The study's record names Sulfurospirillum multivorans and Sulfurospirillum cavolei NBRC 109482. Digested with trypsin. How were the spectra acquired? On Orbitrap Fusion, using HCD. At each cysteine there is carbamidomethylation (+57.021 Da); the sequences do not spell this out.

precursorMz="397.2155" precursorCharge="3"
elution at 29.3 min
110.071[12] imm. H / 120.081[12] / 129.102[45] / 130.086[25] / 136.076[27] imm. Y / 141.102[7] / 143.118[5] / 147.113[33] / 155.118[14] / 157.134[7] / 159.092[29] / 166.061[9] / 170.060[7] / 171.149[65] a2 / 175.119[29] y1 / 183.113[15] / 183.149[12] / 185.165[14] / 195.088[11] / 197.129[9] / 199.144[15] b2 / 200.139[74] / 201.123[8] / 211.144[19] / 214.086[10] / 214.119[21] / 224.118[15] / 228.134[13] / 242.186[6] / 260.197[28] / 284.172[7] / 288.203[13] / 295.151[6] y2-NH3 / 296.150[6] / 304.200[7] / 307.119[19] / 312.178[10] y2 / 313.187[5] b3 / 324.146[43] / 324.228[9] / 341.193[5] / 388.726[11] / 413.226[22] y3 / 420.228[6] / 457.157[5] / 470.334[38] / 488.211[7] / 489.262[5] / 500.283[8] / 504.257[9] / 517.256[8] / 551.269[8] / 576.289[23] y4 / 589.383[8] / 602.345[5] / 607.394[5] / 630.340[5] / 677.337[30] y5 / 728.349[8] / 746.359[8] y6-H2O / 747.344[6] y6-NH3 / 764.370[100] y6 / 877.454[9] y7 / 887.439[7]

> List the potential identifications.
VVNISTYTHR, good, 85%; VVNLSTYTHR, speculative, 15%

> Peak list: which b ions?
b2 and b3.